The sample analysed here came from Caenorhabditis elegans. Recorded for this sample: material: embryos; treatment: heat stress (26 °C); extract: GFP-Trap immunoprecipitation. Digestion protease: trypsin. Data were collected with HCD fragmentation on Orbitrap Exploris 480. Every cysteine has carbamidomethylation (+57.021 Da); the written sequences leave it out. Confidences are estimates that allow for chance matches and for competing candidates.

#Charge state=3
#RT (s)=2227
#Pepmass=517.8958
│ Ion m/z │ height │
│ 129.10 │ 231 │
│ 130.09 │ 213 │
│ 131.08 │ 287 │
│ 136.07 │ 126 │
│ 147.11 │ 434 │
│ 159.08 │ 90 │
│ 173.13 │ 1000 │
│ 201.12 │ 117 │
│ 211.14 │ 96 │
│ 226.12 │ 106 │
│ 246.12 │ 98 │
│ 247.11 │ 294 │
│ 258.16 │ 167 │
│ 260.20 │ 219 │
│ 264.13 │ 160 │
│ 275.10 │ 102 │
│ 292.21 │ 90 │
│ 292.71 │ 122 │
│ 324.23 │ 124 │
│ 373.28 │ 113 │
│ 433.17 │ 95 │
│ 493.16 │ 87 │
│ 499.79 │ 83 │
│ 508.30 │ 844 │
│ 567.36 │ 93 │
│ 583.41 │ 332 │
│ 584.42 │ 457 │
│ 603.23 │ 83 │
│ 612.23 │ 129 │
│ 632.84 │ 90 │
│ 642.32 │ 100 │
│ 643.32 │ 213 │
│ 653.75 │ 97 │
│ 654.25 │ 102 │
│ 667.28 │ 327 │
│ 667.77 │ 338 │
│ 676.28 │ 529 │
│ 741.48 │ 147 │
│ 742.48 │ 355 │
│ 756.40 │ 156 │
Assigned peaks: y1 (147.11) | y5 (567.36) | y11^2+ (676.28) | b2 (201.12) | b11^2+ (653.75) | y1-H2O (129.10) | y1-NH3 (130.09) | y11-H2O^2+ (667.28) | a2 (173.13) | b11^2+ isotope (654.25) | y11-H2O^2+ isotope (667.77)
ID: SLSNDWEDHLAVK + a calcium ion in place of two protons (+37.947 Da) (site open), tentative, 40%; alternatively anything else, tentative, 60%